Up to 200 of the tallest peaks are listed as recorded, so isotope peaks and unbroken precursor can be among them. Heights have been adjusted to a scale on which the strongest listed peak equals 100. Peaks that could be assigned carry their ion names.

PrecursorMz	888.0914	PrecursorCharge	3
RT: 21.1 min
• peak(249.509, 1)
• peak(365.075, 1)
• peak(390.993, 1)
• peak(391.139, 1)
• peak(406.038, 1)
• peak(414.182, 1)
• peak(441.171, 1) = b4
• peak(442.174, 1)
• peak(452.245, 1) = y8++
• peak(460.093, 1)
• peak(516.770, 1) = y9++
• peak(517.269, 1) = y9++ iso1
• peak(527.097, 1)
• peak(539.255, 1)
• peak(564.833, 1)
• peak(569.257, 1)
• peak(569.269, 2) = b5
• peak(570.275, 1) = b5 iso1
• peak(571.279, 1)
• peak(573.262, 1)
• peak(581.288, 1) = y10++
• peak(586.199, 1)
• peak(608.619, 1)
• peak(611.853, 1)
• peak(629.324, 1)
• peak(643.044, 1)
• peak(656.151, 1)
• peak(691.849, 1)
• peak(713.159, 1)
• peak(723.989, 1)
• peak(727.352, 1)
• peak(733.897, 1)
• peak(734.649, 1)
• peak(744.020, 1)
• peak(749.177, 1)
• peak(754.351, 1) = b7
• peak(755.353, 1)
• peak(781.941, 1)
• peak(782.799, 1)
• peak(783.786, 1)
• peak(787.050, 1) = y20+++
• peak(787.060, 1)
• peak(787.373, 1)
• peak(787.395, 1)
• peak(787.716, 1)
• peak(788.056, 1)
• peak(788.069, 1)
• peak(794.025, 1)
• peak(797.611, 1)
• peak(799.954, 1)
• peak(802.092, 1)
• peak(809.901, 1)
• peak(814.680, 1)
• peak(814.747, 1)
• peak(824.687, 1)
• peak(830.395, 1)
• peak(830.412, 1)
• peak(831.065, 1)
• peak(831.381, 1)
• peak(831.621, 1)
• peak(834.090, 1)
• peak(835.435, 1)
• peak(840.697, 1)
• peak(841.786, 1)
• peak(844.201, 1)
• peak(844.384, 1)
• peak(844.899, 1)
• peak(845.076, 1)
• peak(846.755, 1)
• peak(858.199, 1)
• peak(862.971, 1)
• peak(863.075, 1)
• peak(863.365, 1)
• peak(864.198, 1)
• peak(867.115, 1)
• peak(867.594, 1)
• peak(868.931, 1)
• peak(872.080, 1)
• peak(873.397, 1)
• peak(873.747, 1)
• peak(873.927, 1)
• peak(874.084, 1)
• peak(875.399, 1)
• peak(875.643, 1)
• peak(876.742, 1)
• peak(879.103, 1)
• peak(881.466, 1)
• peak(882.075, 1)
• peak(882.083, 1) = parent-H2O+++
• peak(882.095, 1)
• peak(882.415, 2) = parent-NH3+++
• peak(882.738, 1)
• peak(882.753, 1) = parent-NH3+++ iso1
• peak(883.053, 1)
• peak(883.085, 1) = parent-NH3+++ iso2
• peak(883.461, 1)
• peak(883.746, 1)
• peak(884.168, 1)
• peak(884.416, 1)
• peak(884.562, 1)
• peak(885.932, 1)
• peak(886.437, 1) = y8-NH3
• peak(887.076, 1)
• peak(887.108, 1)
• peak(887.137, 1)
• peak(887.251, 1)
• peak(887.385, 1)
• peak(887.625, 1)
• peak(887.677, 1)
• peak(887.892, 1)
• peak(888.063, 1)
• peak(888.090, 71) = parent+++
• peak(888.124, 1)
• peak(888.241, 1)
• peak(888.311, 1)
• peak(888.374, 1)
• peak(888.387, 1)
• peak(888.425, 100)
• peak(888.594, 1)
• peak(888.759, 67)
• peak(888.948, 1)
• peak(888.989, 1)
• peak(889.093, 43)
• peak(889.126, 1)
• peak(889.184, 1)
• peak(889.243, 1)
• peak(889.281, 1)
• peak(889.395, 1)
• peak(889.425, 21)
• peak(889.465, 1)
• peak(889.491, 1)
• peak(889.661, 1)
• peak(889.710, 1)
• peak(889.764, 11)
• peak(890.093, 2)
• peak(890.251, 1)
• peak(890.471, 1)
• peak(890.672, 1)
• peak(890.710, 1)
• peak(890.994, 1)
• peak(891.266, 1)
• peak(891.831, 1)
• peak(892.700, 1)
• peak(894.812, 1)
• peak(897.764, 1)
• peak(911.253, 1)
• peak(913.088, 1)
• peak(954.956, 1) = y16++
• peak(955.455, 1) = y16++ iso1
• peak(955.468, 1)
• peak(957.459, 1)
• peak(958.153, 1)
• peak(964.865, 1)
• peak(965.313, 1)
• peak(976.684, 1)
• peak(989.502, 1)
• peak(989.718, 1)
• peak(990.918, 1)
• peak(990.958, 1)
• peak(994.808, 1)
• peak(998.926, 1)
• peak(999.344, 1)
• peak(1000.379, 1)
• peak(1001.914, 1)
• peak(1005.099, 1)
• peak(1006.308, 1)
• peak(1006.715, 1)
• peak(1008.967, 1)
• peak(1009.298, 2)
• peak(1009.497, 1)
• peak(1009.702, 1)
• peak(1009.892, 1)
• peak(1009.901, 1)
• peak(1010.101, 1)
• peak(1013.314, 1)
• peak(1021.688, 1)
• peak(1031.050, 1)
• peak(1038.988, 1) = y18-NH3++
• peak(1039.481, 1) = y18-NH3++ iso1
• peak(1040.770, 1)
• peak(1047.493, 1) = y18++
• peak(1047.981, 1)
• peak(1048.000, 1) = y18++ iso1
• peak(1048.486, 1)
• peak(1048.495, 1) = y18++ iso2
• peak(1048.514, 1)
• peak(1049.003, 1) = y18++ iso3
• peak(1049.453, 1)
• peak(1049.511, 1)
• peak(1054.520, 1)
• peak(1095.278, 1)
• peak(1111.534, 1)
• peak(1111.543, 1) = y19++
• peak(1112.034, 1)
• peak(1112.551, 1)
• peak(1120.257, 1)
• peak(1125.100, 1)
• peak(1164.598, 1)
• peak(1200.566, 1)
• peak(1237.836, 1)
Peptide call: SSEHKNAYENVLEEEGRVRSTPM
Confidence: low, 60%
Neutral mass: 2661.252 Da

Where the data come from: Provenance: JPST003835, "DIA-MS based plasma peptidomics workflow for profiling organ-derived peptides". Taxon: Mus musculus. Sample details: material: kidney; extract: endogenous peptide extract. Protease treatment was omitted before the peptides were measured. Mass spectrometer used: timsTOF HT.